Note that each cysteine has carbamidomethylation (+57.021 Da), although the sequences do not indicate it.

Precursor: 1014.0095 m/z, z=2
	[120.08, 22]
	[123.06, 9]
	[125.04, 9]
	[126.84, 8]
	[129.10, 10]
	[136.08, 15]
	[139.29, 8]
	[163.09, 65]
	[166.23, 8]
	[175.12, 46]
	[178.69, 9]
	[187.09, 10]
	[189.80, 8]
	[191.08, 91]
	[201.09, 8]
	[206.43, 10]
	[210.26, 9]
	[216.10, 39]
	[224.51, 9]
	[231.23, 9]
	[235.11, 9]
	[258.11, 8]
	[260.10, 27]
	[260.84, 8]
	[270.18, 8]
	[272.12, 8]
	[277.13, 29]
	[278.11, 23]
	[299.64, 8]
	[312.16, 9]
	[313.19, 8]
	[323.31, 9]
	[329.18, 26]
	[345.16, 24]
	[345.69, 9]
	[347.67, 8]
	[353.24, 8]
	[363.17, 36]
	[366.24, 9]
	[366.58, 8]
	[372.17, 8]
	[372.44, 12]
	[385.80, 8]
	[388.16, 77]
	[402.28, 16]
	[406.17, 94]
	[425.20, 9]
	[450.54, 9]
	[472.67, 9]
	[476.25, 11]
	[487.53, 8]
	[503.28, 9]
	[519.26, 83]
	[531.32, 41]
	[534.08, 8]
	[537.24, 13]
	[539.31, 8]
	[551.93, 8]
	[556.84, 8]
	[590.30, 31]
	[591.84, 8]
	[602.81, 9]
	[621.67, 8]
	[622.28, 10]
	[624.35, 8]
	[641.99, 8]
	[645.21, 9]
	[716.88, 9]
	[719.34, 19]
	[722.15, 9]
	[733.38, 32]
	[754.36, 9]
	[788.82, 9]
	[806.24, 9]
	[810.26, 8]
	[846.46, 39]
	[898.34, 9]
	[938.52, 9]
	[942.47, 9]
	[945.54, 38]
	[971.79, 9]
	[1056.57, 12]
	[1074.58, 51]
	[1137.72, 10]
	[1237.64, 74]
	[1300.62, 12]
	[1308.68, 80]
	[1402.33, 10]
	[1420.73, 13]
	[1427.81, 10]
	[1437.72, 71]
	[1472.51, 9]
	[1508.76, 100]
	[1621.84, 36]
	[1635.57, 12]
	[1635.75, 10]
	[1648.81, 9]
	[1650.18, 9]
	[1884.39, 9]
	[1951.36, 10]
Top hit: (+43.01)-FSQLAEAYEVLSDEVKR
Confidence: 0.99
Modifications: carbamylation on the N-terminus; Formula: C89H139N23O31; Calculated mass: 2026.0007 Da; Precursor error: +1.8 ppm; Explained intensity: 65%; Backbone bonds with an ion: 14 of 16; From protein: DnaJ homolog subfamily A member 3, mitochondrial (DNAJA3, Q96EY1); Observed mass: 2026.004 Da; Stretches of unproven order: S12-D13, V15-K16
Fragment annotation: 120.08 [F immonium], 136.08 [Y immonium], 163.09 [a1], 175.12 [y1], 191.08 [b1], 201.09 [AE internal], 216.10 [SQ internal], 235.11 [AY internal], 260.10 [b2-18], 272.12 [AEA internal], 278.11 [b2], 313.19 [QLA internal], 329.18 [SQL internal], 388.16 [b3-18], 402.28 [y3], 406.17 [b3], 519.26 [b4], 531.32 [y4], 590.30 [b5], 719.34 [b6], 733.38 [y6], 846.46 [y7], 945.54 [y8], 1056.57 [y9-18], 1074.58 [y9], 1237.64 [y10], 1308.68 [y11], 1437.72 [y12], 1508.76 [y13], 1621.84 [y14]

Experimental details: Organism of origin: Homo sapiens. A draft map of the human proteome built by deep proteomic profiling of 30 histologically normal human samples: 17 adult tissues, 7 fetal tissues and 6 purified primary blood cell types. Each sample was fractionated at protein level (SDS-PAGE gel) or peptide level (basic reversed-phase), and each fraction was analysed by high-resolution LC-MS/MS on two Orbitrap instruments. Experimental condition: clinical group: histologically normal; time: fetal; material: ovary; extract: basic reversed-phase peptide fractionation; method: basic reversed-phase fractionation, LTQ Orbitrap Elite; fraction: 17. Proteolytic enzyme: trypsin. Precursors were fragmented using HCD.